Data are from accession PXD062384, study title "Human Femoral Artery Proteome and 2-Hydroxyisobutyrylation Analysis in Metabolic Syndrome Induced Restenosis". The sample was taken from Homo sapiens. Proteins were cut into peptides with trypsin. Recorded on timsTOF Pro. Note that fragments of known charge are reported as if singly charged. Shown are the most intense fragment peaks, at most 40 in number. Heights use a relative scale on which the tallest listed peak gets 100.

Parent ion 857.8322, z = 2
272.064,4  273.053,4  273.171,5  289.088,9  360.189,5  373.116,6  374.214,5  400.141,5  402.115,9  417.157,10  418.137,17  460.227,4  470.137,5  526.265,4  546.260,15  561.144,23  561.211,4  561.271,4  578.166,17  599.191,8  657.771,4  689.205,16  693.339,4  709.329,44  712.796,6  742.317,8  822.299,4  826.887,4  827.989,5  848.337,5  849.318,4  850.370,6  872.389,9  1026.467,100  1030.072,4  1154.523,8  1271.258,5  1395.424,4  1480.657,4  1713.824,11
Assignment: C[Carbamidomethyl]EQC[Carbamidomethyl]Q[Ammonia-loss]PGYYGDAQR
How sure: 60%
Alternative assignments: C[Carbamidomethyl]EQ[Ammonia-loss]C[Carbamidomethyl]QPGYYGDAQR, probability 15%; another sequence or form, probability 25%
Observed mass: 1713.650 Da
Ion assignments (best match): 1026.467 (y9); 709.329 (y6); 561.144 (b4-NH3); 578.166 (b4); 418.137 (b3); 689.205 (b5); 546.260 (y5); 872.389 (y7); 374.214 (y3); 849.318 (precursor-NH3(2+))